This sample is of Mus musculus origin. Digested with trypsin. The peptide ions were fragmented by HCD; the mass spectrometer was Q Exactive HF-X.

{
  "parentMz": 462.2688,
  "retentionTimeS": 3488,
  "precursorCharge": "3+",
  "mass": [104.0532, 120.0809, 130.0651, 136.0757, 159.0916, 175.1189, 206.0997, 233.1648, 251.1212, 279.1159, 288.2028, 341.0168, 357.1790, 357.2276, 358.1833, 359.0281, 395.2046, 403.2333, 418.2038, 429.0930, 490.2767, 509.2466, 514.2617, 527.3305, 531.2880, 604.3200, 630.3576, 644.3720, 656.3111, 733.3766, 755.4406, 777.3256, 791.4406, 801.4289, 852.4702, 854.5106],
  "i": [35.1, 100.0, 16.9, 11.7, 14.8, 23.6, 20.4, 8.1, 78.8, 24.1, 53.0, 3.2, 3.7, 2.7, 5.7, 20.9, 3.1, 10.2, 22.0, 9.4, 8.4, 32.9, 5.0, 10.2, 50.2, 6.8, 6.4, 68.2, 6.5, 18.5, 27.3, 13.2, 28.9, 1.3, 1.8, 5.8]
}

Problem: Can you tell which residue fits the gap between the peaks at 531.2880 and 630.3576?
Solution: The gap equals 99.0696 and corresponds to valine (V), which has a residue mass of 99.0684.

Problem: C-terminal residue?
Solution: That is arginine (R).

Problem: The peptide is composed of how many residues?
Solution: It contains 12 residues.

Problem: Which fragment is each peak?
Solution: y1 (175.12); LNE internal (357.18); b3 (357.23); y3 (418.20); y4-NH3 (514.26); b5 (527.33); y4 (531.29); y5 (630.36); b7 (755.44); b8 (854.51)

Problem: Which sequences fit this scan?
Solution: {"SLRVALDVLNER": 0.99}

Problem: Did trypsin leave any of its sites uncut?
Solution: The count is 1, after R3.

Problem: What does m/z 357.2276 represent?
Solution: That peak, m/z 357.2276, is b3: the first 3 residues (SLR), charge 1+.

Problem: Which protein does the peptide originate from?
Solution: PWWP domain-containing DNA repair factor 3A (Pwwp3a, Q6DID5), residues 90 to 101.

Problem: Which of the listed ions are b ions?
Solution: b3, b5, b7 and b8.